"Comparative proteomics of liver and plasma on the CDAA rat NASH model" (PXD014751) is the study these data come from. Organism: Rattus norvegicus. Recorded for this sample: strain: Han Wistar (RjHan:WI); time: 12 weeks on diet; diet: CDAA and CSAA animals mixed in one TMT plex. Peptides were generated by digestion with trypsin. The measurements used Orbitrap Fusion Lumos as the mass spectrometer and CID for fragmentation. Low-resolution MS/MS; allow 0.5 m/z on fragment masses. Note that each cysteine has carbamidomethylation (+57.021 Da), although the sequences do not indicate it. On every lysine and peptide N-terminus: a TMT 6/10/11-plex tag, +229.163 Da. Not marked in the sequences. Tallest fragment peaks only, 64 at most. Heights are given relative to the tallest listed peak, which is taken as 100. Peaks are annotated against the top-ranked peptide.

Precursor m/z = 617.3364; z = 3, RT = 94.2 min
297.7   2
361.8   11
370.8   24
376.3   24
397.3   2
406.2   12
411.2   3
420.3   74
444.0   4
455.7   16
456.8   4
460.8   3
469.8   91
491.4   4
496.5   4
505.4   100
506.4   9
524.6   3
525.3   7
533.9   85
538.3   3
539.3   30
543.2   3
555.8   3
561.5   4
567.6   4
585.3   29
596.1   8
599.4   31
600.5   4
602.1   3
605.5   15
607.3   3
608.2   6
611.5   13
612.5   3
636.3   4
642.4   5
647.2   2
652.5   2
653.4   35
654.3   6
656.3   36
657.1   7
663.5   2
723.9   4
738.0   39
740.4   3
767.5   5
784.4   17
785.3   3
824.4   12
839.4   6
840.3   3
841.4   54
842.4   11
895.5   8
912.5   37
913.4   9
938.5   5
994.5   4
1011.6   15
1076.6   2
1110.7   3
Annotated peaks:
m/z 376.3: y(1) +K
m/z 539.3: y(2) +Y
m/z 653.4: y(3) +N
m/z 784.4: y(4) +M
m/z 841.4: y(5) +G
m/z 912.5: y(6) +A
m/z 1011.6: y(7) +V
m/z 1110.7: y(8) +V
m/z 555.8: y(8)++
m/z 663.5: y(10)++ +SQ
m/z 525.3: b(3) +SAH
m/z 740.4: b(5) +SQ
m/z 370.8: b(5)++
m/z 839.4: b(6) +V
m/z 420.3: b(6)++
m/z 938.5: b(7) +V
m/z 469.8: b(7)++
m/z 505.4: b(8)++ +A
m/z 533.9: b(9)++ +G
m/z 599.4: b(10)++ +M
m/z 656.3: b(11)++ +N
m/z 738.0: b(12)++ +Y
m/z 636.3: y(3)-NH3
m/z 824.4: y(5)-NH3
m/z 895.5: y(6)-NH3
m/z 994.5: y(7)-NH3
m/z 361.8: b(5)-H2O++
m/z 785.3: y(4) 13C
m/z 840.3: b(6) 13C
m/z 842.4: y(5) 13C
m/z 913.4: y(6) 13C
Possible peptides:
1. SAHSQVVAGMNYK, 99%
Modified residues: only the fixed ones; Elemental formula: C75[13C]8H134N20[15N]2O23S; Monoisotopic mass: 1848.9922 Da; Neutral mass: 1848.987 Da; Residues whose order the peaks leave open: S1-H3, S4-Q5